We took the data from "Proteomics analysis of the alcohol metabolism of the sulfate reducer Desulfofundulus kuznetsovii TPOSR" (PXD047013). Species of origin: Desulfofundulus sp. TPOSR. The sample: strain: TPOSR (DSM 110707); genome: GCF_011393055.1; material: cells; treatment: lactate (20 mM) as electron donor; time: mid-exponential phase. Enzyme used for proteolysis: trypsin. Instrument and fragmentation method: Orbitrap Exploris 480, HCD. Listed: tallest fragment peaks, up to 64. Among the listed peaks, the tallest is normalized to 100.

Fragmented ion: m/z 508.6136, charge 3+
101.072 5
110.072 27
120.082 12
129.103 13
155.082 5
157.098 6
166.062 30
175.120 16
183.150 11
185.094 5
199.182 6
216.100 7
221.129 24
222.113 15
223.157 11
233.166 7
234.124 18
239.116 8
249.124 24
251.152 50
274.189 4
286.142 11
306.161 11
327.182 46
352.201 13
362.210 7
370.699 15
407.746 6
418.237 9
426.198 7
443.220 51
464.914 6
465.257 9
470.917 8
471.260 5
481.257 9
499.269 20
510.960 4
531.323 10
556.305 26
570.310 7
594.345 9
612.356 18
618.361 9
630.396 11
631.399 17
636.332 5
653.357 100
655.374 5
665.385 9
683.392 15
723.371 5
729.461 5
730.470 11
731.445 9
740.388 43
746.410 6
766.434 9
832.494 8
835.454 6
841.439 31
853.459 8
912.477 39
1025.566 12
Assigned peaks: y1 175.120; y2 306.161; y3 443.220; y3++ 222.113; y4 556.305; y5 653.357; y5++ 327.182; y6 740.388; y6++ 370.699; y7 841.439; y8 912.477; y9 1025.566; y12+++ 470.917; b2 251.152; b3 352.201; b4 499.269; b5 612.356; b6 683.392; y3-NH3 426.198; y5-NH3 636.332; y6-NH3 723.371; b4-H2O 481.257; b5-H2O 594.345; b6-H2O 665.385; b7-H2O 766.434; b8-H2O 853.459; a2 223.157; int SP-CO 157.098; int SP 185.094; int TF-CO 221.129; int HT 239.116; int TF 249.124; int TSP 286.142; int TFI 362.210; imm. H 110.072; imm. F 120.082
Best match: IHTFIATSPIHMR
Confidence in the match: secure, 99%
Molecular formula: C69H110N20O17S
Error: +7.3 ppm
Matched intensity: 74%
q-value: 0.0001